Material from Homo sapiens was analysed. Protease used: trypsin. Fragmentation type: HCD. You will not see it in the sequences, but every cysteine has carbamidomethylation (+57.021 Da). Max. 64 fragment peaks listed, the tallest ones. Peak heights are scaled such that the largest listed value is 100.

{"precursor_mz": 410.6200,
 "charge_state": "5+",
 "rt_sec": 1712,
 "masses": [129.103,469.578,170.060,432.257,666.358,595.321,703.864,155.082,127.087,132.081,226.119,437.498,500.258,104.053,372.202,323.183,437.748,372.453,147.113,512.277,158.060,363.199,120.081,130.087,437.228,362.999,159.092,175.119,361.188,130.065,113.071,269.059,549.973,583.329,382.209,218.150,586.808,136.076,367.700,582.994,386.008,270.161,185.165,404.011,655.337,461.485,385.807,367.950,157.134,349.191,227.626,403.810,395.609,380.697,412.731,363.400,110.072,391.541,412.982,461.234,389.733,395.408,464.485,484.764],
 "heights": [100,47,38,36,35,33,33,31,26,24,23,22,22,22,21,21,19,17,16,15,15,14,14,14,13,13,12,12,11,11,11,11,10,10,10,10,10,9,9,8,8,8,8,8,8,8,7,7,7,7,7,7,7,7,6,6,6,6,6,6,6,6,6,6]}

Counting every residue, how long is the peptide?
It has 16 residues.

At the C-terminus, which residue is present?
Arginine, R.

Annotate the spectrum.
y1 at 175.12, y4^2 at 323.18, y5^2 at 380.70, y8^2 at 586.81, y8^3 at 391.54, y9^2 at 655.34, y9^3 at 437.23, y10^2 at 703.86, y10^3 at 469.58, y11^3 at 512.28, y12^3 at 549.97, y13^3 at 582.99, imm M at 104.05, imm H at 110.07, imm F at 120.08, imm W at 159.09, y13^3+i at 583.33

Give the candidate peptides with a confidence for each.
  NGMVLKPHFHKDWQRR: 0.99

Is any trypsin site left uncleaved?
2 found, after K11 and R15.

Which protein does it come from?
Large ribosomal subunit protein eL13 (RPL13, P26373), residues 6 to 21.

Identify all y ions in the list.
y1, y4, y5, y8, y9, y10, y11, y12 and y13.